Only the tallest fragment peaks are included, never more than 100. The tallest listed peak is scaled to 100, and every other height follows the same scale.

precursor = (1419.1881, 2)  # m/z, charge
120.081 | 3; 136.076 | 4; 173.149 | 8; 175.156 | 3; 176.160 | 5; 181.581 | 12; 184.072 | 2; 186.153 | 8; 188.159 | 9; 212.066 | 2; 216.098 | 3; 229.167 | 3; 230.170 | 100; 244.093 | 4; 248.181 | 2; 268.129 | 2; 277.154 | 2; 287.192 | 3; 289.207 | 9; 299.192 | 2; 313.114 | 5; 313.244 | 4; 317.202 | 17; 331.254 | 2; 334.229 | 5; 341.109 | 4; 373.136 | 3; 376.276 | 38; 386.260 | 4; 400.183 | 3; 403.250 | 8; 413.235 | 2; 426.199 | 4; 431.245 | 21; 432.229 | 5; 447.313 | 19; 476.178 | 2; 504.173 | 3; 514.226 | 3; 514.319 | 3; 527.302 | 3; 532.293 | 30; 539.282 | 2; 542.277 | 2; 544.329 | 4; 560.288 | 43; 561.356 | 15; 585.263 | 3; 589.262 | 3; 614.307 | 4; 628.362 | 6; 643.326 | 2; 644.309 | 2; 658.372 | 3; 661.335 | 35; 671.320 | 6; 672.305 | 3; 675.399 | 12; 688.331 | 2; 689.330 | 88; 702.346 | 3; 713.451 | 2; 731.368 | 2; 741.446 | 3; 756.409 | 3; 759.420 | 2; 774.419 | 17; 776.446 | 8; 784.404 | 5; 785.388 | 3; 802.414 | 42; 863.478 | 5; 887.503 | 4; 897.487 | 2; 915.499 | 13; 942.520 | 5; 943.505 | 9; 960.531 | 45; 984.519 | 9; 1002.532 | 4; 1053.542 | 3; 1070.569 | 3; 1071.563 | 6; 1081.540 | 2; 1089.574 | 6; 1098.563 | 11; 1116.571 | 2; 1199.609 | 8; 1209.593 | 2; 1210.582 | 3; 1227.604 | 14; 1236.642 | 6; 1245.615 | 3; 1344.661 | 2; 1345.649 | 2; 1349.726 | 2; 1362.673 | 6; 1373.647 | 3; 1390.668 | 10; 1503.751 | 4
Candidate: [TMT6plex]-SNEELLS[Phospho]NEYLFEPSTNNAK[TMT6plex]
Chance of being right: 90%
Competing matches: [TMT6plex]-SNEELLSNEY[Phospho]LFEPSTNNAK[TMT6plex] 10%
The site of the modification is ambiguous.
Mass error: +1.5 ppm
Observed mass: 2836.362 Da
Stretches of unproven order: S7-Y10
Explained peaks for the leading candidate: 120.081 Imm-F, 136.076 Imm-Y, 216.098 internal TN, 230.170 cleaved tag, 244.093 internal NE, 277.154 internal YL, 289.207 a1, 317.202 b1, 373.136 internal NEE, 376.276 y1, 400.183 internal PSTN, 403.250 a2, 413.235 b2-H2O, 431.245 b2, 447.313 y2, 514.226 internal PSTNN, 532.293 a3, 542.277 b3-H2O, 544.329 y3-NH3, 560.288 b3, 561.356 y3, 585.263 internal PSTNNA, 658.372 y4-NH3, 661.335 a4, 671.320 b4-H2O, 672.305 b4-NH3, 675.399 y4, 689.330 b4, 759.420 y5-NH3, 774.419 a5, 776.446 y5, 784.404 b5-H2O, 785.388 b5-NH3, 802.414 b5, 863.478 y6, 887.503 a6, 897.487 b6-H2O, 915.499 b6, 942.520 y7-H2O, 943.505 y7-NH3, 960.531 y7, 984.519 b7-H3PO4, 1071.563 y8-H2O, 1089.574 y8, 1098.563 b8-H3PO4, 1227.604 b9-H3PO4, 1236.642 y9, 1349.726 y10, 1390.668 b10-H3PO4, 1503.751 b11-H3PO4

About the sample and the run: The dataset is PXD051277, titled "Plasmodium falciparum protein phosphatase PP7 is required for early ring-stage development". The sample was sourced from Plasmodium falciparum 3D7. Experimental condition: strain: 3D7 DiCre PP7-HA:loxP; material: schizonts (saponin-lysed parasite pellet); medium: RPMI 1640 with Albumax II in human erythrocytes; extract: SMOAC phosphopeptide enrichment, basic reversed-phase fractionation; tmt channels: vehicle (DMSO) vs rapamycin-induced PP7 disruption, 5 each; fraction: fraction 4. Digestion of the proteins employed trypsin. Instrument and fragmentation method: Orbitrap Eclipse, HCD.